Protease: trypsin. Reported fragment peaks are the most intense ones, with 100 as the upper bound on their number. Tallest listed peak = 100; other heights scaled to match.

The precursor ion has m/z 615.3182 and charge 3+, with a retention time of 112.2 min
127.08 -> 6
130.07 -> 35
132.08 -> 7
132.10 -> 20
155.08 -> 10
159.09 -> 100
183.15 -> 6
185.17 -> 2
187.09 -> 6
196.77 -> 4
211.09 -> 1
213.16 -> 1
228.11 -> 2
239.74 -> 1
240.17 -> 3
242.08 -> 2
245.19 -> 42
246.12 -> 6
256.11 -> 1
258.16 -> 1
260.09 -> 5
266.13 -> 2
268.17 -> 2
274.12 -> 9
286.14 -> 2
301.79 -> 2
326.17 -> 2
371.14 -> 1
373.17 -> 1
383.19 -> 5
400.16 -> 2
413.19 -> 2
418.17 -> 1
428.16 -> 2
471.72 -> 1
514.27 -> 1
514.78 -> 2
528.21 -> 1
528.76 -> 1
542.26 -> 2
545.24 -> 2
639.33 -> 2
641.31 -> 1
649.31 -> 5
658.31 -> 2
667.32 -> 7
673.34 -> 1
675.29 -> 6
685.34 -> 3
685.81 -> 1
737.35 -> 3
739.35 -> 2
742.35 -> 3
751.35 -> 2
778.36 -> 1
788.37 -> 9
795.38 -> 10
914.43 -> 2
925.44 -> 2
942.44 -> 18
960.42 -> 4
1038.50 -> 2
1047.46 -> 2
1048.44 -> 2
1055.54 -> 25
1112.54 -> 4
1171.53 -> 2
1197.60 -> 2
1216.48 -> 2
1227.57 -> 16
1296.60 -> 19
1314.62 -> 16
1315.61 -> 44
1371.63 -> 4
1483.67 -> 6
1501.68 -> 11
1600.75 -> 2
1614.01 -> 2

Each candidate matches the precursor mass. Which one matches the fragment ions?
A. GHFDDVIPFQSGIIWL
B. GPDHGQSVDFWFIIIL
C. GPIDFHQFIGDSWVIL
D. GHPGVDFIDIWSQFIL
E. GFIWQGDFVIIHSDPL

It's C: GPIDFHQFIGDSWVIL.

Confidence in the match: very strong
Assigned peaks: 132.10 (y1+); 155.08 (b2+); 159.09 (imm. W); 185.17 (int. VI-CO); 213.16 (int. VI); 240.17 (a3+); 242.08 (int. GDS-H2O); 245.19 (y2+); 246.12 (int. SW-CO); 256.11 (int. SW-H2O); 260.09 (int. GDS); 266.13 (int. HQ); 268.17 (b3+); 274.12 (int. SW); 286.14 (int. IGD); 326.17 (int. PID); 373.17 (int. IGDS); 383.19 (b4+); 400.16 (int. DFH); 413.19 (int. FHQ); 471.72 (b8++); 639.33 (a6+); 649.31 (b6-H2O+); 667.32 (b6+); 778.36 (b7-NH3+); 795.38 (b7+); 942.44 (b8+); 1038.50 (b9-NH3+); 1055.54 (b9+); 1112.54 (b10+); 1227.57 (b11+); 1296.60 (b12-H2O+); 1314.62 (b12+); 1483.67 (b13-NH3+)